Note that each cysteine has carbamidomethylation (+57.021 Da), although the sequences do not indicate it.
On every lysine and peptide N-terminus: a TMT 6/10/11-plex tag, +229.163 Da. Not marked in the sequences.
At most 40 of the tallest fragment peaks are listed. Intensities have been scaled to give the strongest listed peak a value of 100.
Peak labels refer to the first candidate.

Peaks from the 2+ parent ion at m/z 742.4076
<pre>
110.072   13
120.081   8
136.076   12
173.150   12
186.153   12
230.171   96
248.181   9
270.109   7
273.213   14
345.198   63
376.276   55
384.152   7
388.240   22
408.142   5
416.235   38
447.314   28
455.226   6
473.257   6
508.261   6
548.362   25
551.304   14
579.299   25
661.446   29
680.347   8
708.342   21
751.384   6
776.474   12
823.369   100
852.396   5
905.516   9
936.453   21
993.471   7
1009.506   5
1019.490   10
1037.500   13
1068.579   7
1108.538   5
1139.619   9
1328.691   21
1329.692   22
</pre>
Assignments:
376.276 y1 +K
447.314 y2 +A
548.362 y3 +T
661.446 y4 +L
776.474 y5 +N[Deamidated]
905.516 y6 +E
1068.579 y7 +Y
1139.619 y8 +A
345.198 b1 +D
416.235 b2 +A
579.299 b3 +Y
708.342 b4 +E
823.369 b5 +N[Deamidated]
936.453 b6 +L
1037.500 b7 +T
1108.538 b8 +A
1019.490 b7-H2O
388.240 a2
551.304 a3
680.347 a4
1009.506 a7
408.142 internal YEN[Deamidated]
136.076 imm(Y)
230.171 intact tag
Suggested sequence: DAYEN[Deamidated]LTAK (confident)
PTMs: deamidation on N5
Theoretical neutral mass: 1482.7972 Da
Precursor mass error: +2.3 ppm
Matched intensity: 80%
Species: Mus musculus
Stretches of unproven order: none

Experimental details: Organism(s): Mus musculus. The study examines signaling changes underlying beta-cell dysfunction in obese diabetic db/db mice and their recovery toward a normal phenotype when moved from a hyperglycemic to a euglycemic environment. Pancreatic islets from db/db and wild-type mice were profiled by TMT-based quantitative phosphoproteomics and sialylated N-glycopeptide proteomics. Sample conditions: strain: C57BL/6J; material: pancreatic islets.